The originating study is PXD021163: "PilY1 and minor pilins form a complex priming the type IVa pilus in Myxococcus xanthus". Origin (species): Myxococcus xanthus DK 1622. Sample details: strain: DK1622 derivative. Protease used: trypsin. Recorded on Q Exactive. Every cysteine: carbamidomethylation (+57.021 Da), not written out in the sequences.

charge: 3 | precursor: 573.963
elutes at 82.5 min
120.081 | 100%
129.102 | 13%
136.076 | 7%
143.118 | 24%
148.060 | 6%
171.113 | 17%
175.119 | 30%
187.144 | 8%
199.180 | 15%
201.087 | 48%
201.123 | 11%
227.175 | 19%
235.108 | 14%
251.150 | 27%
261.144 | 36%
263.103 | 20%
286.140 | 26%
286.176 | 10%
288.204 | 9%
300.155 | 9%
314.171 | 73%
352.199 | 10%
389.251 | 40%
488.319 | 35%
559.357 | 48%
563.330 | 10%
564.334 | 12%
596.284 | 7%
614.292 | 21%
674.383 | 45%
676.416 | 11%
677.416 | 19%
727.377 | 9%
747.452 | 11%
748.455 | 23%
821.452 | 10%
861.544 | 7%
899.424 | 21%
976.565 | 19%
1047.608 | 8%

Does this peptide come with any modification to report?
None to report.

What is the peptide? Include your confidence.
LHTFDLGDFDAVTIR (very strong)

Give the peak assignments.
immonium F at 120.081, y1 at 175.119, int(VT) at 201.123, int(FD-CO) at 235.108, b2 at 251.150, int(FD) at 263.103, y2 at 288.204, b3 at 352.199, y3 at 389.251, y4 at 488.319, y5 at 559.357, b5-H2O at 596.284, b5 at 614.292, y6 at 674.383, b6 at 727.377, y7 at 821.452, b8 at 899.424
Probably mixed in: VADLAIFQLR, 2+, precursor 573.34. Ions: b2 at 171.113, b3 at 286.140, y4 at 563.330, y5 at 676.416, y6 at 747.452